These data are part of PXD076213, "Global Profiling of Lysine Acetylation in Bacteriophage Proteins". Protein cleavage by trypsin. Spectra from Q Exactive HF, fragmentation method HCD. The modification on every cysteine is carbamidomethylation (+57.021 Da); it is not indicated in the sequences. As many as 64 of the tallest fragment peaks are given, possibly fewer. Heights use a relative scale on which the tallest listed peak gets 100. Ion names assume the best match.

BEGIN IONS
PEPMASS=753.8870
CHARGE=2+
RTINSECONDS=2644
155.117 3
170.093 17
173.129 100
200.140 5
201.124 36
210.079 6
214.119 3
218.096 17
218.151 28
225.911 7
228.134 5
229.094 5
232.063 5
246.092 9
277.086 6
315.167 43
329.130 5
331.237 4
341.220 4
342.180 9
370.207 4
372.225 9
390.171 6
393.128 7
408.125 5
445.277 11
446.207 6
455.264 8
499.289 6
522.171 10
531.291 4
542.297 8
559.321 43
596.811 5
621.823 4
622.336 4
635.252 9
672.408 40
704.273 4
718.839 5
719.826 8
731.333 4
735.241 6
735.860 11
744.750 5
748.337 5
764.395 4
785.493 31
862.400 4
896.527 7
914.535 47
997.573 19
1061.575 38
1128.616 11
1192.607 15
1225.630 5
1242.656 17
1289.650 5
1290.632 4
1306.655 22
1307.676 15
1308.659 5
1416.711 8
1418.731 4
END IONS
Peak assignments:
m/z 218.151: y2
m/z 331.237: y3
m/z 445.277: y4
m/z 559.321: y5
m/z 672.408: y6
m/z 785.493: y7
m/z 914.535: y8
m/z 1061.575: y9
m/z 531.291: y9 2+
m/z 1192.607: y10
m/z 596.811: y10 2+
m/z 1306.655: y11
m/z 201.124: b2
m/z 315.167: b3
m/z 446.207: b4
m/z 200.140: y2-H2O
m/z 542.297: y5-NH3
m/z 896.527: y8-H2O
m/z 997.573: y9-CH4SO
m/z 499.289: y9-CH4SO 2+
m/z 1128.616: y10-CH4SO
m/z 1242.656: y11-CH4SO
m/z 704.273: b6-H2O
m/z 1225.630: b11-CH4SO
m/z 173.129: a2
m/z 214.119: internal VN
m/z 218.096: internal NM-CO
m/z 228.134: internal IN
m/z 229.094: internal NN
m/z 246.092: internal NM
m/z 277.086: internal M[+15.9949]E
m/z 341.220: internal LIN
m/z 342.180: internal INN
m/z 390.171: internal M[+15.9949]EL
m/z 393.128: internal NMM[+15.9949]
m/z 408.125: internal MM[+15.9949]E
m/z 455.264: internal LINN
m/z 522.171: internal NMM[+15.9949]E
Best match: TVNMM[+15.9949]ELINNIAK, 0.99
Mods: oxidation on M5; Intensity explained: 80%; Bonds covered: 10 of 12; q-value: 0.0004; Precursor neutral mass: 1505.759 Da